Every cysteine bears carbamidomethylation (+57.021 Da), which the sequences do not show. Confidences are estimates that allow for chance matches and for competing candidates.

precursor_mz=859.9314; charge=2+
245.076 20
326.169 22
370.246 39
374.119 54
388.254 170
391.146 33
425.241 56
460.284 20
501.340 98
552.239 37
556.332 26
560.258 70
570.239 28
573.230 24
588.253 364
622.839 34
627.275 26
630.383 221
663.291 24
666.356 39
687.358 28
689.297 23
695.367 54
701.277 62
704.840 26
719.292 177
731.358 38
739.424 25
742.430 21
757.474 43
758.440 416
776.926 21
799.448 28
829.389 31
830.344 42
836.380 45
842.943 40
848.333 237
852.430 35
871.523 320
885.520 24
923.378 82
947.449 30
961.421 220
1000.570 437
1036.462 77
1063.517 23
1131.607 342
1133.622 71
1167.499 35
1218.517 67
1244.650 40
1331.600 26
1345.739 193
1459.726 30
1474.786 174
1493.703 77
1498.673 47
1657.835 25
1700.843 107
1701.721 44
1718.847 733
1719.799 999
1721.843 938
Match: DEEK[hydroxyisobutyryl]MELQEIQLK
Estimated probability: 45%
Runners-up: DEEK[hydroxyisobutyryl]MEIQEIQLK - 45%
Assignments, assuming the first: {"245.076": "b2", "370.246": "y3-H2O", "374.119": "b3", "388.254": "y3", "501.340": "y4", "560.258": "a4", "570.239": "b4-H2O", "588.253": "b4", "630.383": "y5", "701.277": "b5-H2O", "719.292": "b5", "758.440": "y6", "848.333": "b6", "871.523": "y7", "961.421": "b7", "1000.570": "y8", "1131.607": "y9", "1218.517": "b9", "1331.600": "b10", "1345.739": "y10", "1474.786": "y11", "1718.847": "parent"}

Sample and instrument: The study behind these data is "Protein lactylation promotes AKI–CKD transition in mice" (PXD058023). Biological source: Mus musculus. Conditions of this sample: material: kidney. The digestion used trypsin. Acquisition instrument: timsTOF Pro. Charge deconvolution was applied to those fragments whose charge was readable.